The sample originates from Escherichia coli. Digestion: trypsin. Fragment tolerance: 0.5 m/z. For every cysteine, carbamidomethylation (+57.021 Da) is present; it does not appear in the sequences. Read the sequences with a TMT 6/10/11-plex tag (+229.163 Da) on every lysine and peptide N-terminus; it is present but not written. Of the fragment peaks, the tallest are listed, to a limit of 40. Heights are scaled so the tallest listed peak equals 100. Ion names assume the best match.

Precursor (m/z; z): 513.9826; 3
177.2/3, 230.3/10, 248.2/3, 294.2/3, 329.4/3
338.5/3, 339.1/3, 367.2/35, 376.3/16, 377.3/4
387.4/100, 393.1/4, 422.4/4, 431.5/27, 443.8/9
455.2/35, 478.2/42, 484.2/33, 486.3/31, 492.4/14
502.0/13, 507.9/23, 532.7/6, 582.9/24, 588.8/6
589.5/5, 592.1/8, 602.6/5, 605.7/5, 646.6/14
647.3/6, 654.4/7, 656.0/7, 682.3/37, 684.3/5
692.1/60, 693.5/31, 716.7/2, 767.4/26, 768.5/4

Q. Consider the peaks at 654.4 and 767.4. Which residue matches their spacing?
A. The gap equals 113.0 and corresponds to leucine or isoleucine (L/I), which has a residue mass of 113.1.

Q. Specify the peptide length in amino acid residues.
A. The peptide has 7 residues.

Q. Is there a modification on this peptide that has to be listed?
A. No, there is none to report.

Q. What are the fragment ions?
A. 294.2 -> b(1)++ | 376.3 -> y(1) | 377.3 -> y(1) isotope | 387.4 -> b(3)++ | 443.8 -> b(4)++ | 507.9 -> p-H2O+++ | 582.9 -> b(6)++ | 654.4 -> y(3) | 767.4 -> y(4) | 768.5 -> y(4) isotope

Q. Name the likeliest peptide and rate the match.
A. KADLYDK, 95%

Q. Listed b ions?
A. b1, b3, b4 and b6.

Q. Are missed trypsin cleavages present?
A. 1; cleavage was missed after K1.

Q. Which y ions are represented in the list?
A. y1, y3 and y4.